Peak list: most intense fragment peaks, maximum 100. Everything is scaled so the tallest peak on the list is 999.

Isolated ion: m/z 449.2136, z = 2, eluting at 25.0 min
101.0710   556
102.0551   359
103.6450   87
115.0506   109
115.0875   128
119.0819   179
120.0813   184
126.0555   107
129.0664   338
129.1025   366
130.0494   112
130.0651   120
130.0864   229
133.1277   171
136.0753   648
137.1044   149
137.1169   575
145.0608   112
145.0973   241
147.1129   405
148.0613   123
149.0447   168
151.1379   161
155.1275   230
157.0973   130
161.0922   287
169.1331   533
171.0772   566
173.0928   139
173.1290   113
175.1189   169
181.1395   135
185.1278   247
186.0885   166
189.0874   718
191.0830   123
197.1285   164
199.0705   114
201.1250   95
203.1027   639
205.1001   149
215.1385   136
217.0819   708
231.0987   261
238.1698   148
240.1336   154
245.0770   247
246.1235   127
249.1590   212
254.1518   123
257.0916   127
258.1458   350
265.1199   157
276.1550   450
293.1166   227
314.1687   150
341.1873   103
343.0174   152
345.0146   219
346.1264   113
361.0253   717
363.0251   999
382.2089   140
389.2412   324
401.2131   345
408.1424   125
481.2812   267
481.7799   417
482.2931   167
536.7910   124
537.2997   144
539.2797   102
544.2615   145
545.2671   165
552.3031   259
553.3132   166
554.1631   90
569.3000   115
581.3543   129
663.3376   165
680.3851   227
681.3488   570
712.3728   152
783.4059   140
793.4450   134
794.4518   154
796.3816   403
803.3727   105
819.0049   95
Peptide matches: {"TDEYLEK": "almost certain"}
PTMs: none
Chemical formula: C39H60N8O16
Intensity explained: 29%
Backbone bonds with an ion: 6 of 6
Protein: Sphingomyelin phosphodiesterase 4 (SMPD4, Q9NXE4)
Taxon: Homo sapiens
Neutral mass: 896.413 Da
Peak identities:
189.0874	a2
217.0819	b2
136.0753	imm Y
681.3488	y5
276.1550	y2
147.1129	y1
796.3816	y6
129.1025	y1-H2O
102.0551	imm E
258.1458	y2-H2O
389.2412	y3
552.3031	y4
130.0864	y1-NH3
663.3376	y5-H2O
408.1424	int(DEY)
199.0705	b2-H2O
346.1264	b3

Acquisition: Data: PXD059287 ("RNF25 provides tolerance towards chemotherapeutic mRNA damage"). Derived from Homo sapiens. Sample conditions: strain: HAP1; material: cells; dose: 5 µM; time: 4 hours; extract: diGly (ubiquitin remnant) peptide enrichment. The protease used was trypsin. Instrument: Q Exactive Plus; fragmentation: HCD.